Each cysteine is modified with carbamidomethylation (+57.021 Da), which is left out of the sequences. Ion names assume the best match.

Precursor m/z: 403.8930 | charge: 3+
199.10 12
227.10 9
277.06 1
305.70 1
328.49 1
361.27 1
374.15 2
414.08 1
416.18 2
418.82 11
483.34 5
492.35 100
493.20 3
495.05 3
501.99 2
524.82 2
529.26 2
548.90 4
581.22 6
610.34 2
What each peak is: 492.35 y8++ | 548.90 y9++ | 227.10 b2 | 483.34 y8-H2O++ | 199.10 a2 | 418.82 y7++ or b7++
Candidates, best first:
  IIFNNFSNIK, good, 90%
Modified residues: none; Calculated monoisotopic mass: 1208.6554 Da; Error: +1.5 ppm; Matched intensity: 83%; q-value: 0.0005; From protein: Thioredoxin domain-containing protein (mhp009, Q602E1); Order not shown by the fragments: F3-K10

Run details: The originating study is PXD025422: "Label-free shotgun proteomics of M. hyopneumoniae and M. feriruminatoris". The study's record names Mesomycoplasma hyopneumoniae 232 and Mycoplasma feriruminatoris. Recorded for this sample: strain: 232; material: cells; medium: Hayflick medium without glucose with 0.5% sodium pyruvate; time: 48 h growth. The proteins were cleaved with trypsin. Fragment spectra were generated by CID and measured on LTQ Orbitrap Velos. Expect fragment mass errors of up to 0.5 m/z.